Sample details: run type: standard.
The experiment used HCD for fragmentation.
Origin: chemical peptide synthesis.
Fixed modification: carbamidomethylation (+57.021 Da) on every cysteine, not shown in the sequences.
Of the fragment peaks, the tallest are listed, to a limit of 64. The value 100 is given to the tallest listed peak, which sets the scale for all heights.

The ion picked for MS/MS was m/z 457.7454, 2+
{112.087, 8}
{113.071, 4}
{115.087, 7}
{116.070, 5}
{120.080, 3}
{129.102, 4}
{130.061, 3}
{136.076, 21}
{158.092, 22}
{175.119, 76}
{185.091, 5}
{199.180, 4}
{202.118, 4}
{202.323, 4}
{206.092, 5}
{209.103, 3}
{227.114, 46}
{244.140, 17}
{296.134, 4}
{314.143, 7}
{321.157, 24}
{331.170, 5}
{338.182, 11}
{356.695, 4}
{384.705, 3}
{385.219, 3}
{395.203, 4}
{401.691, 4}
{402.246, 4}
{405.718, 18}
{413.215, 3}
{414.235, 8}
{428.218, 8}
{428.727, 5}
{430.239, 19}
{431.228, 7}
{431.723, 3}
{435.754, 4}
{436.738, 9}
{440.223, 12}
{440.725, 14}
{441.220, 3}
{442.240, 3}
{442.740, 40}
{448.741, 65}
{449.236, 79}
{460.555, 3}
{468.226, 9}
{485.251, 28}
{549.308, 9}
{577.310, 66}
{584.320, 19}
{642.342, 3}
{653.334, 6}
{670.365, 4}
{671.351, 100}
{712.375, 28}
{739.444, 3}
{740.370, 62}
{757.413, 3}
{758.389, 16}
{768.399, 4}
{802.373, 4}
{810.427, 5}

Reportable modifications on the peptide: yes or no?
None to report.

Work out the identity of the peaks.
y5 = 671.351 | precursor-NH3^2+ = 449.236 | y1 = 175.119 | b5 = 577.310 | precursor-H2O^2+ = 448.741 | b6 = 740.370 | b2-NH3 = 227.114 | y3 = 485.251 | a6 = 712.375 | y2-NH3 = 321.157 | y1-NH3 = 158.092 | imm Y = 136.076 | y4 = 584.320 | b4 = 430.239 | y6-NH3^2+ = 405.718 | b2 = 244.140 | y2 = 338.182 | y3-NH3 = 468.226 | y6^2+ = 414.235 | imm R-NH3 = 112.087 | b3-NH3 = 314.143 | y5-H2O = 653.334 | b3 = 331.170 | y6-NH3 = 810.427 | a4 = 402.246 | b4-NH3 = 413.215 | imm F = 120.080

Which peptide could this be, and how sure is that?
SRSVFYR [very strong, 99%]

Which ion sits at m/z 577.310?
The peak at m/z 577.310 comes from b5, that is, the first 5 residues (SRSVF), charge 1+.

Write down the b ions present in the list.
b2, b3, b4, b5 and b6.

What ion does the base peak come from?
The peak at m/z 671.351 is the ion y5, which here means the last 5 residues (SVFYR), charge 1+.

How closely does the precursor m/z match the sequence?
From the calculated m/z, 457.7458, an error of -0.8 ppm follows.